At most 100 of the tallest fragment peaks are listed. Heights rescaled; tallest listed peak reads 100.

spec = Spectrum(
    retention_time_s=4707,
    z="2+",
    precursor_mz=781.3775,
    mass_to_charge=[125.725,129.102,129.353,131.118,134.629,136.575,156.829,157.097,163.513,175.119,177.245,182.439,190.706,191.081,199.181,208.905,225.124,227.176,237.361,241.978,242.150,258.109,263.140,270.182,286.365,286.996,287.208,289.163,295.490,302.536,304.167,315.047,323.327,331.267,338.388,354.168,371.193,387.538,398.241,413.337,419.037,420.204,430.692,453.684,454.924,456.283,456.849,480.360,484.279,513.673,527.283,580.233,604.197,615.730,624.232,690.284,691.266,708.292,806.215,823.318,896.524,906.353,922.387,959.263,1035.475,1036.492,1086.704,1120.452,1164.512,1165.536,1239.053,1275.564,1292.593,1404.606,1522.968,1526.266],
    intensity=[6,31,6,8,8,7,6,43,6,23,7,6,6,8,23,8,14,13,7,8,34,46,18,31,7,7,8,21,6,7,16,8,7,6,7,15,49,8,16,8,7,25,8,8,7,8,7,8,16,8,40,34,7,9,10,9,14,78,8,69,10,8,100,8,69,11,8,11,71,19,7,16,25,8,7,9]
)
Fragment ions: a1 (129.10); b1 (157.10); y1 (175.12); internal LQ (242.15); internal QE (258.11); b2 (270.18); y2 (289.16); internal LQE (371.19); b3 (398.24); y3 (420.20); internal LQEI (484.28); b4 (527.28); y4 (580.23); y5-NH3 (691.27); y5 (708.29); y6 (823.32); y7 (922.39); y8 (1035.48); y9 (1164.51)
ID: [Carbamyl]-LLQEIVDQC[Carbamidomethyl]MNR
Estimated probability: 0.99
Mods: carbamylation on the N-terminus and carbamidomethylation on C9 | Calculated mass: 1560.7388 Da | Explained intensity: 61% | Bond coverage: 11 of 11 | Source protein: Serine palmitoyltransferase 1 (SPTLC1, O15269) | Position in protein: 411-422 | Species: Homo sapiens | Precursor neutral mass: 1560.740 Da | Residues the ladder does not order: none

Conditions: The sample comes from Homo sapiens. The sample: clinical group: histologically normal; time: adult; material: monocytes; extract: basic reversed-phase peptide fractionation; method: basic reversed-phase fractionation, LTQ Orbitrap Elite; fraction: 21. Enzyme: trypsin. Fragmentation technique: HCD.